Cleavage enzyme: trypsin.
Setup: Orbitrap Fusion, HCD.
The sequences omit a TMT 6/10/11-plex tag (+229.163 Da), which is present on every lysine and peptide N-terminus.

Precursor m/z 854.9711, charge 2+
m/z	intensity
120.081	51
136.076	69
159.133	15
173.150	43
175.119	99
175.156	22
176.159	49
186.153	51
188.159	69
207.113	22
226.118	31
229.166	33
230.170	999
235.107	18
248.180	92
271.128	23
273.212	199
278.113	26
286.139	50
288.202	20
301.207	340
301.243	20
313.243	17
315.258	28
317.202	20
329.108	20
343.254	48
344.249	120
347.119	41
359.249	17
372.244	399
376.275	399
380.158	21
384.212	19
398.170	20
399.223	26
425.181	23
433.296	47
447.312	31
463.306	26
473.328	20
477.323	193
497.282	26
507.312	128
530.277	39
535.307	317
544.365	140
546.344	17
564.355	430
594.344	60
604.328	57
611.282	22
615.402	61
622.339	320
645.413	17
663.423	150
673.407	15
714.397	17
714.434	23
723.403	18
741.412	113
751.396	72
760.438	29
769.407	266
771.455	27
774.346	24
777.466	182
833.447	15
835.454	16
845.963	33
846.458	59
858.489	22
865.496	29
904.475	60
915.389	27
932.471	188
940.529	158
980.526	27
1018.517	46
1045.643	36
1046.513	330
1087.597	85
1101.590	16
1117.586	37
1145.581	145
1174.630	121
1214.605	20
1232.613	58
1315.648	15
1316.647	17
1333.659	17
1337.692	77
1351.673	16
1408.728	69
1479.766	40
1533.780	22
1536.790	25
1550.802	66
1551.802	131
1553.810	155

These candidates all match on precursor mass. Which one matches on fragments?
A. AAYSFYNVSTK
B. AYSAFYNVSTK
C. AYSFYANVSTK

Choice A (AAYSFYNVSTK). Matches among the b and y ions: 20 for A, 16 for B and 12 for C.

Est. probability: 99%
Fragment annotation: F immonium at 120.08; Y immonium at 136.08; internal AY-CO at 207.11; whole tag at 230.17; internal AY at 235.11; a1+ at 273.21; internal YN at 278.11; b1+ at 301.21; a2+ at 344.25; y1-NH3+ at 359.25; b2+ at 372.24; y1+ at 376.28; internal YSF-H2O at 380.16; internal YSF at 398.17; internal FYN at 425.18; y2+ at 477.32; a3+ at 507.31; b3+ at 535.31; y3-H2O+ at 546.34; y3+ at 564.36; a4+ at 594.34; b4-H2O+ at 604.33; b4+ at 622.34; y4-H2O+ at 645.41; y4+ at 663.42; a5+ at 741.41; b5-H2O+ at 751.40; y5-NH3+ at 760.44; b5+ at 769.41; y5+ at 777.47; p-H2O++ at 845.96; p-NH3++ at 846.46; a6+ at 904.48; b6+ at 932.47; y6+ at 940.53; a7+ at 1018.52; b7+ at 1046.51; y7+ at 1087.60; a8+ at 1117.59; b8+ at 1145.58; y8+ at 1174.63; b9-H2O+ at 1214.61; b9+ at 1232.61; b10-H2O+ at 1315.65; b10-H2O+ isotope at 1316.65; b10+ at 1333.66; y9+ at 1337.69; y10+ at 1408.73